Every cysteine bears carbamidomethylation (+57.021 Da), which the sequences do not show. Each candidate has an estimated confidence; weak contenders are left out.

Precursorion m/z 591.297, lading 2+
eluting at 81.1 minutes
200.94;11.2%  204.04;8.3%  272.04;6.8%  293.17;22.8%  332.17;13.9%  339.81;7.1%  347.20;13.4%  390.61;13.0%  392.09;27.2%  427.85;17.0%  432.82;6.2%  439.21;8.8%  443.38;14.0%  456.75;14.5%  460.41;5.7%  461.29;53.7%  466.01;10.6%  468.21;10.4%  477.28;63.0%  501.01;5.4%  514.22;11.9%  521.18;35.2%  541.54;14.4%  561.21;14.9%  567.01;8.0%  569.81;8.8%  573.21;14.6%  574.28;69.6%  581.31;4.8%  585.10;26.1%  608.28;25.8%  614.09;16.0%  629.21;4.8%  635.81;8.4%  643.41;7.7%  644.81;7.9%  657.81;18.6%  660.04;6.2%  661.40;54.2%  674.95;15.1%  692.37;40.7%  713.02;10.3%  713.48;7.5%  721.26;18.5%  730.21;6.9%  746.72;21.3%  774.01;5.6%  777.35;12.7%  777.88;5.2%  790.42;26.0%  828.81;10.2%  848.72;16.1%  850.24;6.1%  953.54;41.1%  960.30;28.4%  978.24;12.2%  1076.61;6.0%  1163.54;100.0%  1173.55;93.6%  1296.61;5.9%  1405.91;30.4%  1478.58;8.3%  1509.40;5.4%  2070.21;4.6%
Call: DLYESIEQGK 99%
Mods: none | Molecular formula: C51H80N12O20 | Calculated monoisotopic mass: 1180.5612 Da | Explained intensity: 43% | Backbone bonds with an ion: 7 of 9 | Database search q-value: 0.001 | Protein match: Catalase (katA, A0A975BKI2) | Position in protein: 244-253 | Protein's organism: Desulfonema magnum | Neutral mass: 1180.579 Da | Residues the ladder does not order: D1-L2, G9-K10
Explained peaks:
200.94;11.2%(a(2))  204.04;8.3%(y(2))  272.04;6.8%(?)  293.17;22.8%(?)  332.17;13.9%(y(3))  339.81;7.1%(?)  347.20;13.4%(?)  390.61;13.0%(?)  392.09;27.2%(b(3))  427.85;17.0%(?)  432.82;6.2%(?)  439.21;8.8%(?)  443.38;14.0%(y(4)-H2O)  456.75;14.5%(?)  460.41;5.7%(?)  461.29;53.7%(y(4))  466.01;10.6%(?)  468.21;10.4%(y(8)-H2O++)  477.28;63.0%(y(8)++)  501.01;5.4%(?)  514.22;11.9%(?)  521.18;35.2%(b(4))  541.54;14.4%(?)  561.21;14.9%(?)  567.01;8.0%(?)  569.81;8.8%(?)  573.21;14.6%(?)  574.28;69.6%(y(5))  581.31;4.8%(?)  585.10;26.1%(?)  608.28;25.8%(b(5))  614.09;16.0%(?)  629.21;4.8%(?)  635.81;8.4%(?)  643.41;7.7%(y(6)-H2O)  644.81;7.9%(?)  657.81;18.6%(?)  660.04;6.2%(?)  661.40;54.2%(y(6))  674.95;15.1%(?)  692.37;40.7%(?)  713.02;10.3%(?)  713.48;7.5%(?)  721.26;18.5%(b(6))  730.21;6.9%(?)  746.72;21.3%(?)  774.01;5.6%(?)  777.35;12.7%(?)  777.88;5.2%(?)  790.42;26.0%(y(7))  828.81;10.2%(?)  848.72;16.1%(?)  850.24;6.1%(b(7))  953.54;41.1%(y(8))  960.30;28.4%(b(8)-H2O)  978.24;12.2%(b(8))  1076.61;6.0%(?)  1163.54;100.0%(?)  1173.55;93.6%(?)  1296.61;5.9%(?)  1405.91;30.4%(?)  1478.58;8.3%(?)  1509.40;5.4%(?)  2070.21;4.6%(?)

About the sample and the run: Sample: Desulfonema magnum str. Montpellier. Experimental condition: material: cells; medium: phenylacetate; extract: whole-cell lysate, in-solution tryptic digest (shotgun). The digesting enzyme was trypsin. Acquisition was done on Bruker Daltonics amaZon series. Fragments were measured at unit resolution, so match them within 0.5 m/z.